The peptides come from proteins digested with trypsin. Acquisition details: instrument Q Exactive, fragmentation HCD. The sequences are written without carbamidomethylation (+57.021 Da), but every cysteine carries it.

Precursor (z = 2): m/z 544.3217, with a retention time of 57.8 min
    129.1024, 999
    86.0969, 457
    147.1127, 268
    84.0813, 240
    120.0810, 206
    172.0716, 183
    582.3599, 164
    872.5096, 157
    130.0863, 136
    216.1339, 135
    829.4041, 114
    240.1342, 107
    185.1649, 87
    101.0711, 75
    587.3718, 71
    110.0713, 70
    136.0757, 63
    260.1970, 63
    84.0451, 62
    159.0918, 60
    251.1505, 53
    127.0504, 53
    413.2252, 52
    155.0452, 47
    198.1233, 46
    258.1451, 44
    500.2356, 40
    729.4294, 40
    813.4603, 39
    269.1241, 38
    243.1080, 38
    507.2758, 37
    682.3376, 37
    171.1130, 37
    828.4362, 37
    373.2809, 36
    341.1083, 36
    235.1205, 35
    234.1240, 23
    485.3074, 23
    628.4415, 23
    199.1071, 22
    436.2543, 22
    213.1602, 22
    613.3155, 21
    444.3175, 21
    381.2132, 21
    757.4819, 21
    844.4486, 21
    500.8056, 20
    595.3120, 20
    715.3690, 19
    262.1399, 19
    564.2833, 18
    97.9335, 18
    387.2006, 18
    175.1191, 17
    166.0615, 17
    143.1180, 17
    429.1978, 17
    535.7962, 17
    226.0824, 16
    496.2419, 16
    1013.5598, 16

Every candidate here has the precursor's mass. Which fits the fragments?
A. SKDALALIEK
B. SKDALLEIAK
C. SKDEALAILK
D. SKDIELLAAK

Pick C, SKDEALAILK. b and y ion matches: 6 for A, 6 for B, 10 for C and 5 for D.

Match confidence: near certain
Peak assignments:
m/z 129.1024: y1-H2O
m/z 86.0969: imm L/I
m/z 147.1127: y1
m/z 84.0813: imm K-NH3
m/z 872.5096: y8
m/z 130.0863: y1-NH3
m/z 216.1339: b2
m/z 260.1970: y2
m/z 84.0451: imm E-H2O
m/z 198.1233: b2-H2O
m/z 373.2809: y3
m/z 628.4415: y6
m/z 199.1071: b2-NH3
m/z 444.3175: y4
m/z 757.4819: y7
m/z 500.8056: y9²⁺
m/z 715.3690: b7
m/z 429.1978: internal-DEAL
Probable co-eluting peptide: GNADFPPAAVK/2 at m/z 543.78, with b2 172.0716, b3 243.1080, y5 485.3074, y6 582.3599, y7 729.4294